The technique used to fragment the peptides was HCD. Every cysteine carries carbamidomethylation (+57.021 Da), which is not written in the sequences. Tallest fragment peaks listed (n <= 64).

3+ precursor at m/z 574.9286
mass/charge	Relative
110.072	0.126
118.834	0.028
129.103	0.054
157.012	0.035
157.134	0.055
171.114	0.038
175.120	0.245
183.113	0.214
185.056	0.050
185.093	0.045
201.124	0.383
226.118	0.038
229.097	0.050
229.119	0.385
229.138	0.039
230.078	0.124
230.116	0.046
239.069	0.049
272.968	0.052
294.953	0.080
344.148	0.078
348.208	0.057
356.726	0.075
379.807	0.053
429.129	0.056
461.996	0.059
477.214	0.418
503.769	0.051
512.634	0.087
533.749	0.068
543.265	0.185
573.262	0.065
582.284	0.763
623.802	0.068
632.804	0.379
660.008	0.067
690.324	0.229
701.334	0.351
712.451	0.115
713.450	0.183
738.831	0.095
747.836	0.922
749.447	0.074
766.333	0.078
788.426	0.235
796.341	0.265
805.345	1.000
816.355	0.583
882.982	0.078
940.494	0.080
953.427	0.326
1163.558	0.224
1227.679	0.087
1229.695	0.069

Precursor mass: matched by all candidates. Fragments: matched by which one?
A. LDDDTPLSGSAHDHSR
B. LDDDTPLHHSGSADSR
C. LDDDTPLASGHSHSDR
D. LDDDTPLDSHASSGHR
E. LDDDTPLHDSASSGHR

Option E.

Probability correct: 0.99
Labelled peaks: imm H at 110.072; y1 at 175.120; a2 at 201.124; b2 at 229.119; b3 at 344.148; y9^2 at 477.214; y10^2 at 533.749; y5 at 543.265; y11^2 at 582.284; y12-H2O^2 at 623.802; y12^2 at 632.804; y13^2 at 690.324; y7 at 701.334; y14-H2O^2 at 738.831; y14^2 at 747.836; y15-H2O^2 at 796.341; y15^2 at 805.345; y8 at 816.355; y9 at 953.427; y11 at 1163.558